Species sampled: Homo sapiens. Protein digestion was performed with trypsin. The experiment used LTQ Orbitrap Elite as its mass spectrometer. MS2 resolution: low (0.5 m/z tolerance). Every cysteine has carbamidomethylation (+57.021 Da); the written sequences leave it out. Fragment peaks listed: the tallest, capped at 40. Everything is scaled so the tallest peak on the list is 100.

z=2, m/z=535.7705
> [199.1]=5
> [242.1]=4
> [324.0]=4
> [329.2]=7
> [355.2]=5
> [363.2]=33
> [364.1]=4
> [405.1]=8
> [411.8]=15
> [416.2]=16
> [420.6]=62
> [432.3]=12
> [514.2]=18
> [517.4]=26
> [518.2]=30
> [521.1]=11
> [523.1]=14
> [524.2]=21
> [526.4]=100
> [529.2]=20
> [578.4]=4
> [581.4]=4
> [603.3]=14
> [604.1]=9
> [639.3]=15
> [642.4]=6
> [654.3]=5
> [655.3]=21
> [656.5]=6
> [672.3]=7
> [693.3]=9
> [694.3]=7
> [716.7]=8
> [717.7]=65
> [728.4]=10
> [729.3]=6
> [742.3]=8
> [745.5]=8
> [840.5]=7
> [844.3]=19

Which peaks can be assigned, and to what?
242.1 y2+ +GR[+10.0083] | 329.2 y3+ +S | 416.2 y4+ +S | 529.2 y5+ +L | 642.4 y6+ +L | 840.5 y8+ +PT | 420.6 y8++ | 655.3 b6+ | 742.3 b7+ +S | 363.2 y7-H2O++ | 524.2 b5-H2O+ | 514.2 a5+ | 526.4 precursor-H2O++ | 656.5 b6+ M+1

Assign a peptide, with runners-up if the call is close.
DDPTLLSSGR[+10.0083]
Est. probability: 99%

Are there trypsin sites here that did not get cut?
No site was missed.

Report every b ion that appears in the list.
b6 and b7.

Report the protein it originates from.
Protein-L-isoaspartate(D-aspartate) O-methyltransferase (PCMT1, P22061), residues 126 to 135.

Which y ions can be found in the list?
y2, y3, y4, y5, y6 and y8.